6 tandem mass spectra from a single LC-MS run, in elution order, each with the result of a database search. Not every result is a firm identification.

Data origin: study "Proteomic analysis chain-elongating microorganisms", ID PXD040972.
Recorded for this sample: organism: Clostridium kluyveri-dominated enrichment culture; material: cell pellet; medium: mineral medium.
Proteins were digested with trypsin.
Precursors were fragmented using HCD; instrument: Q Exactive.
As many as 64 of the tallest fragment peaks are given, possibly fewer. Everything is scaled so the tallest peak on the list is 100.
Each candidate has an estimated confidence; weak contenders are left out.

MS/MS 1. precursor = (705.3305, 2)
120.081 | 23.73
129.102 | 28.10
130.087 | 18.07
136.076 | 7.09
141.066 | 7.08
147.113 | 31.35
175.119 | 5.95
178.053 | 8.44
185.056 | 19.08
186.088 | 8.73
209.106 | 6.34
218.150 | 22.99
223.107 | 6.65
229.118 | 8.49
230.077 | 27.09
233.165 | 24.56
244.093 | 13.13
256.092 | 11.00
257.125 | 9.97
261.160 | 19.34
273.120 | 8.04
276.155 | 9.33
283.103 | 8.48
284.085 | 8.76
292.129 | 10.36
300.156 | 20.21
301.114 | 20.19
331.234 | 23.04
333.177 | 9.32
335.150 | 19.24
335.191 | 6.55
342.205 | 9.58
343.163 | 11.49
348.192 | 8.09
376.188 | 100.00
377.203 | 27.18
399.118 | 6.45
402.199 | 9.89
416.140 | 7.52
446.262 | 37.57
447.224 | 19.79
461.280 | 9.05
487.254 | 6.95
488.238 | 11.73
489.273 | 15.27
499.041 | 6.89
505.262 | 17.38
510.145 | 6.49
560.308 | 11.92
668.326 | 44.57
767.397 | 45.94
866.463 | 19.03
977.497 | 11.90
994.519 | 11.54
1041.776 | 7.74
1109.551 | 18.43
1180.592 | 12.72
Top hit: NN[Deamidated]ADQVVYQTEK
ID confidence: 60%
Alternative assignments: N[Deamidated]NADQVVYQTEK [35%]
Peak identities for the leading candidate: 129.102 [y1-H2O], 130.087 [y1-NH3], 136.076 [imm Y], 147.113 [y1], 230.077 [b2], 244.093 [int(DQ)], 273.120 [a3], 276.155 [y2], 283.103 [b3-H2O], 284.085 [b3-NH3], 292.129 [int(YQ)], 301.114 [b3], 343.163 [int(DQV)], 377.203 [y3], 399.118 [b4-NH3], 416.140 [b4], 487.254 [y4-H2O], 488.238 [y4-NH3], 505.262 [y4], 668.326 [y5], 767.397 [y6], 866.463 [y7], 977.497 [y8-NH3], 994.519 [y8], 1109.551 [y9], 1180.592 [y10]

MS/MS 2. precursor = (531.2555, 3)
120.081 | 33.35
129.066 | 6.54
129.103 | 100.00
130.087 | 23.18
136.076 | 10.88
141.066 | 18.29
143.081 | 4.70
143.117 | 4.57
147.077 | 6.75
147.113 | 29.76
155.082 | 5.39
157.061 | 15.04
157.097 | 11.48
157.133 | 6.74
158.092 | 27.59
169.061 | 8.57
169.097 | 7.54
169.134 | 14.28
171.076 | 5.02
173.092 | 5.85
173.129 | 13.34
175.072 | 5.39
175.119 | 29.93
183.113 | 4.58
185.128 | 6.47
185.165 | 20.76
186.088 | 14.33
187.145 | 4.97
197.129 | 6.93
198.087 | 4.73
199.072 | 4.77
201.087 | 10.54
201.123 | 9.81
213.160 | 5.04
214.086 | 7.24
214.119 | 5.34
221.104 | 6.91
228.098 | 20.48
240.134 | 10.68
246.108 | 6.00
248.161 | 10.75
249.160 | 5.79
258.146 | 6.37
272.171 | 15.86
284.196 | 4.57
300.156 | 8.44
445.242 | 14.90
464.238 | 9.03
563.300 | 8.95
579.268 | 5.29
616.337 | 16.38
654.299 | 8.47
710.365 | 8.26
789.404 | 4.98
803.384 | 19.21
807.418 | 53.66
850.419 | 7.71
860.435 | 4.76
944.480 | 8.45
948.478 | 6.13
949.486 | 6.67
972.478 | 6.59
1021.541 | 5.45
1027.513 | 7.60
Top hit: NAGASVM[Oxidation]HPFGSIMR as its M+1 isotope
ID confidence: 90%
Modified residues: oxidation on M7 | Calculated monoisotopic mass: 1589.7443 Da | Order not shown by the fragments: N1-A2, G3-M7, G11-M14
Peak identities: 120.081 [imm F], 158.092 [a2], 169.061 [b2-NH3], 175.119 [y1], 186.088 [b2], 240.134 [int(ASV-H2O)], 258.146 [int(ASV)], 563.300 [y5], 710.365 [y6], 789.404 [y7-H2O], 807.418 [y7], 944.480 [y8], 1027.513 [y9-CH4SO]

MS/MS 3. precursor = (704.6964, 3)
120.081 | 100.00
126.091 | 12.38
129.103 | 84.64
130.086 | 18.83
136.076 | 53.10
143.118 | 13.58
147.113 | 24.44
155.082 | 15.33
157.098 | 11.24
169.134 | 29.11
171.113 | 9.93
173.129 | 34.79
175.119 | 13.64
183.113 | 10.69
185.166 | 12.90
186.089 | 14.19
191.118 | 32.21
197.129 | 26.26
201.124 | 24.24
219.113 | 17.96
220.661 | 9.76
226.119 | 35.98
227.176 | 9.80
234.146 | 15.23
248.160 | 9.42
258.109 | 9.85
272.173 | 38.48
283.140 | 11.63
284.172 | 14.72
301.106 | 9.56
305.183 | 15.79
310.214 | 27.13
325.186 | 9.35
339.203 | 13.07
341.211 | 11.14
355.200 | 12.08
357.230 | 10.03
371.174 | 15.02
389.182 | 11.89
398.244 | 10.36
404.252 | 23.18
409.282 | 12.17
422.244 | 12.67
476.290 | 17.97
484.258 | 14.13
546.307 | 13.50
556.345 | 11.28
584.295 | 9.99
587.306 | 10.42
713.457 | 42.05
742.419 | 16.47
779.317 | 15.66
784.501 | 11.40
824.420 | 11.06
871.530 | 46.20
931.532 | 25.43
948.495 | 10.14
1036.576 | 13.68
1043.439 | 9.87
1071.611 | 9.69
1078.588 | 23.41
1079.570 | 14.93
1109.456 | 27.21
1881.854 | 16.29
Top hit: KYDGEN[Deamidated]AFGGSISAPVIVASK as its M+1 isotope
ID confidence: 90%
Modified residues: deamidation on N6 | Calculated monoisotopic mass: 2110.0583 Da | Order not shown by the fragments: K1-G4, E5-A7, F8-I12, P15-I17
Peak identities: 120.081 [imm F], 129.103 [y1-H2O], 130.086 [y1-NH3], 136.076 [imm Y], 147.113 [y1], 234.146 [y2], 305.183 [y3], 310.214 [int(PVI)], 355.200 [int(SAPV)], 357.230 [y7²⁺], 389.182 [b3-H2O], 404.252 [y4], 409.282 [int(PVIV)], 713.457 [y7], 779.317 [b7], 784.501 [y8], 824.420 [y17²⁺], 871.530 [y9], 1109.456 [b11-H2O]

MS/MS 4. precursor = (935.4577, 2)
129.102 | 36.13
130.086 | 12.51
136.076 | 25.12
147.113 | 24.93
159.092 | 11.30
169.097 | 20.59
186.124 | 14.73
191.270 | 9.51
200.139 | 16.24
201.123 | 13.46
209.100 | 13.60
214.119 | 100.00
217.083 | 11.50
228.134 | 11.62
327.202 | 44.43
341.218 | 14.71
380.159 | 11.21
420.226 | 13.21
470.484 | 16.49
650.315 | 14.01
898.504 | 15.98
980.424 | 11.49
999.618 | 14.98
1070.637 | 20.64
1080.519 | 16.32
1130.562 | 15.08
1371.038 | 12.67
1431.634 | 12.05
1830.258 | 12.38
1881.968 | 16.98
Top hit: VNIIYWTGTGN[Deamidated]TEAMAK
ID confidence: 85%
Alternative assignments: something unlisted [15%]
Modified residues: deamidation on N11 | Calculated monoisotopic mass: 1868.8979 Da | Order not shown by the fragments: V1-N2, I4-T7, G8-N11, T12-E13, A14-A16
Peak identities: 129.102 [y1-H2O], 130.086 [y1-NH3], 136.076 [imm Y], 147.113 [y1], 159.092 [imm W], 186.124 [a2], 200.139 [y2-H2O], 201.123 [y2-NH3], 214.119 [b2], 217.083 [int(N[Deamidated]T)], 228.134 [int(NI)], 327.202 [b3], 341.218 [int(NII)], 420.226 [y4], 650.315 [y6], 980.424 [y10]

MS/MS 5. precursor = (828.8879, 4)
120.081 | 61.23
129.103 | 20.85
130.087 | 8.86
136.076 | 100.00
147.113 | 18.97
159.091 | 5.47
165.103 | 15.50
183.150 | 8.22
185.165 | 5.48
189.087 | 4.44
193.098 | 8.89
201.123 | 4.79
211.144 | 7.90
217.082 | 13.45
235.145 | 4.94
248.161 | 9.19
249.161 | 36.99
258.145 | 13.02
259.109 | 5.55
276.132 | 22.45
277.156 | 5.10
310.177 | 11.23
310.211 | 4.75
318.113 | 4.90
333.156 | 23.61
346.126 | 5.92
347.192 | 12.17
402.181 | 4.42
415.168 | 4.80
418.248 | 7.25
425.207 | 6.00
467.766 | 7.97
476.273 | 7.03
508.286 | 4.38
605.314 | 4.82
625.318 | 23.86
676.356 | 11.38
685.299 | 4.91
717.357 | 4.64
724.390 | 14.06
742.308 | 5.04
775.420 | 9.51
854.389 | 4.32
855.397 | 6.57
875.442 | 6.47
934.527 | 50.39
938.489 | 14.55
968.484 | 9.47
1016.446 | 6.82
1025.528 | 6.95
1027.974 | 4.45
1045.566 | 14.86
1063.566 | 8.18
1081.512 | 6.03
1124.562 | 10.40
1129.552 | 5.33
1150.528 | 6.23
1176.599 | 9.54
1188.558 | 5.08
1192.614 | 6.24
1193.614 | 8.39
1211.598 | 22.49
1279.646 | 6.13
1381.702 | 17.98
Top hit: IYDAMLHDGLIDSFNNYHM[Oxidation]GITAENIAEK as its M+1 isotope
ID confidence: 45%
Alternative assignments: IYDAM[Oxidation]LHDGLIDSFNNYHMGITAENIAEK as its M+1 isotope [30%]; IYDAMLHDGLIDSFNN[Deamidated]YHM[Oxidation]GITAENIAEK [5%]; IYDAMLHDGLIDSFN[Deamidated]NYHM[Oxidation]GITAENIAEK [5%]; something unlisted [15%]
Peak identities for the leading candidate: 120.081 [imm F], 129.103 [y1-H2O], 130.087 [y1-NH3], 136.076 [imm Y], 147.113 [y1], 249.161 [a2], 258.145 [y2-H2O], 277.156 [b2], 318.113 [int(DAM)], 347.192 [y3], 875.442 [y8], 1016.446 [b9], 1045.566 [y10], 1129.552 [b10]

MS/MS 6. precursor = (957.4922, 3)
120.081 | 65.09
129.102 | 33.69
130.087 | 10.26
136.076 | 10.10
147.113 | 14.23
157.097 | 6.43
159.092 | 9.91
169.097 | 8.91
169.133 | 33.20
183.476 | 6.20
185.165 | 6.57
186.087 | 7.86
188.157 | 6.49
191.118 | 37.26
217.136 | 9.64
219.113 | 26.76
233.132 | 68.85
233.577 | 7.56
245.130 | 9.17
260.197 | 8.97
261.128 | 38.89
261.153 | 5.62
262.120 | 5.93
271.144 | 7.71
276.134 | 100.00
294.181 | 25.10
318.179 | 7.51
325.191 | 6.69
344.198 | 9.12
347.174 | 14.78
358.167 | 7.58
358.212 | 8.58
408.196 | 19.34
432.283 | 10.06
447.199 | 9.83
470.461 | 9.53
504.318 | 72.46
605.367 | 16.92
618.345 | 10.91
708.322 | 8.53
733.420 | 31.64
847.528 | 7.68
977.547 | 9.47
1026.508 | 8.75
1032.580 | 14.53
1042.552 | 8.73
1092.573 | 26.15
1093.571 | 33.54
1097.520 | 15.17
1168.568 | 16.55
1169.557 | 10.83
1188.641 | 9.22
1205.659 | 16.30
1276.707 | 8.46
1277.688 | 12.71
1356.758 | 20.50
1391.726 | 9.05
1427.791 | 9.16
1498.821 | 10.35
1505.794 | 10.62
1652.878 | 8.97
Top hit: no confident match